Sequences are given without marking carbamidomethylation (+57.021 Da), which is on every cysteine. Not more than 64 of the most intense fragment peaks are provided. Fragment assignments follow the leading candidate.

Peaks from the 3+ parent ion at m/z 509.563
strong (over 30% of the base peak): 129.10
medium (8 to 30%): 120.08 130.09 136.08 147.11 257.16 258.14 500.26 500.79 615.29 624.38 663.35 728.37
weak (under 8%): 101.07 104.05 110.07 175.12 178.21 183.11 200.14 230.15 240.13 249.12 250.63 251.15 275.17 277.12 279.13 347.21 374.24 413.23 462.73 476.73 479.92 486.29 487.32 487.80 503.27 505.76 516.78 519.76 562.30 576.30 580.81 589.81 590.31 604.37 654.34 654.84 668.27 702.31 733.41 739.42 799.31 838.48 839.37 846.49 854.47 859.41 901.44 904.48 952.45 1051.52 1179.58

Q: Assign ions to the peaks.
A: y1 (175.12) | y3 (413.23) | y4 (500.26) | y4++ (250.63) | y5 (615.29) | y6 (728.37) | y7 (859.41) | b5 (668.27) | b6 (799.31) | immonium M (104.05) | immonium H (110.07) | immonium Y (136.08)

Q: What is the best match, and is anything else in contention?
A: M(ox)KDYNMIDSHTR, 98%

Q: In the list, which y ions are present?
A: y1, y3, y4, y5, y6 and y7.

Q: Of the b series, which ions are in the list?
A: b5 and b6.